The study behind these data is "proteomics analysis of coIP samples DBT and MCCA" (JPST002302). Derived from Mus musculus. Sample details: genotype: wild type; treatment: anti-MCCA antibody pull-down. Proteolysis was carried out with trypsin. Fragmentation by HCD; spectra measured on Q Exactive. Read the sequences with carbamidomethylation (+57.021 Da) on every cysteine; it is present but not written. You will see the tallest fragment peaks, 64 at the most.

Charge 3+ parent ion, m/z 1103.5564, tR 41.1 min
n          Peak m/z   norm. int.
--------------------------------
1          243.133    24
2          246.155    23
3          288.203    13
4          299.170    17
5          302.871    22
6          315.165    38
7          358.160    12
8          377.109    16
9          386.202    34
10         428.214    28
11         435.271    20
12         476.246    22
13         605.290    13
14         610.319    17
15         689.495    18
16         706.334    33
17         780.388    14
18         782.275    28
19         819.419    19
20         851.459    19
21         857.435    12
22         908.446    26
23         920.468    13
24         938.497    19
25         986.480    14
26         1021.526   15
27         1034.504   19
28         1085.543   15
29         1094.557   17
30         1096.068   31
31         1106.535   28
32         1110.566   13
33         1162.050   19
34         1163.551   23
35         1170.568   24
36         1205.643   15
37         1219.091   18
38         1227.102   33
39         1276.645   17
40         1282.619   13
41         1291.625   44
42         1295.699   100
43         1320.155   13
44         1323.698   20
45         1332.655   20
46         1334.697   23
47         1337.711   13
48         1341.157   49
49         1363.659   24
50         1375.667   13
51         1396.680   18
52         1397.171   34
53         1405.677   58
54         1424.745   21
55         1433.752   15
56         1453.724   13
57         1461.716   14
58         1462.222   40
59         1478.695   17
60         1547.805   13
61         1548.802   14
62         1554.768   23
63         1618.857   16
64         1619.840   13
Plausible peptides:
- TVNALEVELQAQHNLR[Methyl]DSLENTLTETEAR [65%]
- TVNALEVELQAQHNLRD[Methyl]SLENTLTETEAR [15%]
Neutral mass: 3307.647 Da
Interpreted peaks for the leading candidate: 1405.677 = y24 2+, 1341.157 = y23 2+, 1291.625 = y22 2+, 1462.222 = y25 2+, 315.165 = b3, 386.202 = b4, 1397.171 = y24-NH3 2+, 706.334 = y6, 1227.102 = y21 2+, 1106.535 = y19 2+, 428.214 = internal-NALE, 243.133 = internal-LE, 1363.659 = y12, 1170.568 = y20 2+, 246.155 = y2, 1163.551 = y10, 1554.768 = y27 2+, 476.246 = y4, 1332.655 = y23-NH3 2+, 1034.504 = y9, 1162.050 = y20-NH3 2+, 819.419 = y7, 1396.680 = y24-H2O 2+, 1276.645 = y11, 610.319 = b6-H2O, 1478.695 = y13, 299.170 = internal-NAL, 1433.752 = b13, 1548.802 = b14 isotope, 1547.805 = b14, 1282.619 = y22-H2O 2+, 920.468 = y8, 605.290 = y5, 1453.724 = y25-NH3 2+, 358.160 = internal-EVE